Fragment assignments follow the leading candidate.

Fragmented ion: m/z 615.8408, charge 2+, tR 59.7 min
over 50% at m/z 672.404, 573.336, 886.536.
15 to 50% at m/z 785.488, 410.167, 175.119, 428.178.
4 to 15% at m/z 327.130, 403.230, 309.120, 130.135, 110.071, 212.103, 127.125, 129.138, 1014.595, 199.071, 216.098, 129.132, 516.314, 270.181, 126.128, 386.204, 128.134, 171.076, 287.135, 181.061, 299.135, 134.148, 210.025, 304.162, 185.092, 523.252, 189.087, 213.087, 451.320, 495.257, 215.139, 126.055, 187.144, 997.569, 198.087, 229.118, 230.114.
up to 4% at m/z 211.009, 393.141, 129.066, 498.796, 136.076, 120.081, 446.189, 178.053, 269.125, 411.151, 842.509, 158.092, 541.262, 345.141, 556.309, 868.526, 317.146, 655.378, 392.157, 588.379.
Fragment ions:
* 672.404 = y6
* 573.336 = y5
* 886.536 = y8
* 785.488 = y7
* 175.119 = y1
* 428.178 = b4-18
* 327.130 = b3-18
* 403.230 = y3
* 212.103 = int QT-18
* 1014.595 = y9
* 199.071 = b2-18
* 216.098 = int SQ
* 516.314 = y4
* 270.181 = int LVG
* 386.204 = y3-17
* 287.135 = y2-17
* 304.162 = y2
* 189.087 = a2
* 215.139 = int TL
* 187.144 = int TL-28
* 997.569 = y9-17
* 198.087 = int SQ-18
* 229.118 = int VE
* 230.114 = int QT
* 498.796 = y9-18^2
* 446.189 = b4
* 158.092 = y1-17
* 541.262 = b5-18
* 345.141 = b3
* 556.309 = y5-17
* 868.526 = y8-18
* 317.146 = a3
* 655.378 = y6-17
Proposed peptides:
* ESQTLVGIVER 0.99
Modified residues: none
Elemental formula: C52H91N15O19
Monoisotopic mass: 1229.6616 Da
Mass error: +4.5 ppm
Intensity explained: 72%
Bonds covered: 9 of 10
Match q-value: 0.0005

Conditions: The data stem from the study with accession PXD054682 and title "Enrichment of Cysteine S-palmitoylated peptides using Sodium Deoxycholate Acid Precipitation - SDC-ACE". The study covers Acyrthosiphon pisum and Mus musculus. Sample conditions: material: tissue membrane protein fraction (pooled TMT mix of six tissues); tmt channels: kidney, heart, brain, liver, brown adipose tissue, white adipose tissue (2 replicates each), tissue mixture; extract: SDC-ACE enriched de-palmitoylated peptides; method: TMTpro labelling, high pH RP fractionation, Orbitrap Exploris 480, HCD; fraction: high pH fraction 03. enzyme=trypsin. MS2 fragmentation method: HCD.